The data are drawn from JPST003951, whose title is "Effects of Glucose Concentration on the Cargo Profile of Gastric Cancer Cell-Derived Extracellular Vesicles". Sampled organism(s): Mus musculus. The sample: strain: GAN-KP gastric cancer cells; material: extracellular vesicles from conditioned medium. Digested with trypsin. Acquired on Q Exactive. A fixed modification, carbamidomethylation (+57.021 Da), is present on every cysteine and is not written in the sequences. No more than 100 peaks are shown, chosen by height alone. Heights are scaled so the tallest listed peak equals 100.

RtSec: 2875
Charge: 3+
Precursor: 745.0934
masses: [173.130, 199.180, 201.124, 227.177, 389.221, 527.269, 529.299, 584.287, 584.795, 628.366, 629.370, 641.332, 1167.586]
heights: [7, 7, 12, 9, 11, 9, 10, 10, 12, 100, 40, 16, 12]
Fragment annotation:
  628.366 y6
  201.124 b2
  527.269 b9²⁺
  1167.586 b10
  584.287 b10²⁺
  173.130 a2
  199.180 internal LI-CO
  227.177 internal LI
  629.370 y6 M+1
Proposed sequence: SLRPEVEQNNLVLIPPSLSK
P(correct): 0.60
Observed mass: 2232.258 Da